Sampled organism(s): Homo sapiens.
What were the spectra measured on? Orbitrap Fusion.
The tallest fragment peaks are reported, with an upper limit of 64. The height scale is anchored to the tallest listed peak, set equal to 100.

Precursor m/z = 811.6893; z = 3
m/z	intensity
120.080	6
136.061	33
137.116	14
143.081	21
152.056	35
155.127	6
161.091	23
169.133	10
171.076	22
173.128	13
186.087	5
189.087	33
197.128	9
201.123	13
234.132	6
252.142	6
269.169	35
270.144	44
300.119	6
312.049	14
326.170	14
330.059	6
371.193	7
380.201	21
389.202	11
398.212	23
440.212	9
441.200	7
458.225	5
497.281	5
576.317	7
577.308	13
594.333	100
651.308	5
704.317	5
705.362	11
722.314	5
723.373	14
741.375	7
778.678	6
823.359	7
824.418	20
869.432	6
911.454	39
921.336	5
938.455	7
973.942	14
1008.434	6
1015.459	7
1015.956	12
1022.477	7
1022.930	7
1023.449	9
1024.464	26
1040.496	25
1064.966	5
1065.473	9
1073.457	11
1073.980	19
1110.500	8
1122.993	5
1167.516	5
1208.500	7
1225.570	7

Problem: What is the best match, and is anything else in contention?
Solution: STVTGER[+10.0083]QS[+79.9663]GDGQESTEPVENK[+8.0142] (prob. 0.99)

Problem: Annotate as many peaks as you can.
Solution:
ion	m/z
y1	155.127
y2	269.169
y3	398.212
y4	497.281
y5	594.333
y6	723.373
y7	824.418
y8	911.454
y9	1040.496
y11	1225.570
y18²⁺	1022.930
y19²⁺	1073.457
y20²⁺	1122.993
b2	189.087
b4	389.202
b7	741.375
b7²⁺	371.193
b8	869.432
y1-H2O	137.116
y2-NH3	252.142
y3-H2O	380.201
y5-H2O	576.317
y5-NH3	577.308
y6-H2O	705.362
y9-H2O	1022.477
y18-H3PO4²⁺	973.942
y19-H3PO4²⁺	1024.464
b2-H2O	171.076
b3-H2O	270.144
b9-H3PO4	938.455
b11-H3PO4	1110.500
b12-H3PO4	1167.516
a2	161.091
int(PV-CO)	169.133
int(TV-CO)	173.128
int(GQ)	186.087
int(PV)	197.128
int(TV)	201.123
int(EPV)	326.170
int(PVEN)	440.212
y18²⁺ M+1	1023.449

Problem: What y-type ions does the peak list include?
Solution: y1, y2, y3, y4, y5, y6, y7, y8, y9, y11, y18, y19 and y20.